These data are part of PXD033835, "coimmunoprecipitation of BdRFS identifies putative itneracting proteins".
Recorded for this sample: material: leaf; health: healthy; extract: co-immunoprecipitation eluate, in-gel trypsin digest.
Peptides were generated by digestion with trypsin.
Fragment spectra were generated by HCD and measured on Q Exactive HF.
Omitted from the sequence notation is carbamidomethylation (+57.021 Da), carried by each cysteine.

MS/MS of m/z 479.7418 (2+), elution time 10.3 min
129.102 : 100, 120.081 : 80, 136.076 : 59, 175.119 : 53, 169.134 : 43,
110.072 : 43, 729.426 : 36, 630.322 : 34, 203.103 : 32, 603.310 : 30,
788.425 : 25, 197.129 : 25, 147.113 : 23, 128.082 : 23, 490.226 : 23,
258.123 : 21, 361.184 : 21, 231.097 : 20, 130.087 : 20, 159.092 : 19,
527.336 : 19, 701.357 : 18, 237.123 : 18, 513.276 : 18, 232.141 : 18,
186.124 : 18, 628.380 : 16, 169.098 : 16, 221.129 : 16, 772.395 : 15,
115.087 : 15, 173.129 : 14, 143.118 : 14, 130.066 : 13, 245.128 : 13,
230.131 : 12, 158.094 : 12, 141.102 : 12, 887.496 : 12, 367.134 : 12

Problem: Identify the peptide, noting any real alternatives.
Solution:
1. WAAPVSDGR, 99%

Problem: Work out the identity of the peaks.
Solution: 175.119 [y1] | 232.141 [y2] | 630.322 [y6] | 701.357 [y7] | 772.395 [y8] | 258.123 [b2] | 158.094 [y1-NH3] | 230.131 [a2] | 159.092 [immonium W]

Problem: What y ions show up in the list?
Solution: y1, y2, y6, y7 and y8.

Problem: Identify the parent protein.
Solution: Heme-binding protein 2 (LOC100845676, I1HD73), residues 173 to 181.

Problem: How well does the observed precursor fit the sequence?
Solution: A theoretical m/z of 479.7407 puts the error at +2.3 ppm.

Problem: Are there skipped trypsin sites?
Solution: Zero missed sites.